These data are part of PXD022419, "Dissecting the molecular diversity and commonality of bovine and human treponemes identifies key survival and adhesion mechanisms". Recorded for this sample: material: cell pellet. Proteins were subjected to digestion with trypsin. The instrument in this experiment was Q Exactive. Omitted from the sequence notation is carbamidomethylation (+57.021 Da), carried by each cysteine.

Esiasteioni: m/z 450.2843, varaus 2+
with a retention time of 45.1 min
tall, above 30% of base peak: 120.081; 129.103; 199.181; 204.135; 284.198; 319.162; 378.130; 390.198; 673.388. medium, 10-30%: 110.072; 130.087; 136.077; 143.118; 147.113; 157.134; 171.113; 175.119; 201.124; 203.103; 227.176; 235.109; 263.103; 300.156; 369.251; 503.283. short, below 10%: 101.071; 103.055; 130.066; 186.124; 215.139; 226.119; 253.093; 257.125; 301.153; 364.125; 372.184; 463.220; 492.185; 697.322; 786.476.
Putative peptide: IIGLLADGK
Confidence: near certain
PTMs: none
Precursor mass error: +5.9 ppm
Intensity explained: 58%
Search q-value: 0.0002
From protein: Ribosomal RNA small subunit methyltransferase I (rsmI, A0AA87NMU7)
Position in protein: 99-107
Order not fixed by the main ion series: none
Annotation:
a2: 199.181
y1-H2O: 129.103
y2: 204.135
y7: 673.388
b3: 284.198
y4: 390.198
y3: 319.162
y1: 147.113
y1-NH3: 130.087
IG internal: 171.113
y5: 503.283
b2: 227.176
IG-CO internal: 143.118
LAD internal: 300.156
y2-H2O: 186.124
y3-H2O: 301.153
y8: 786.476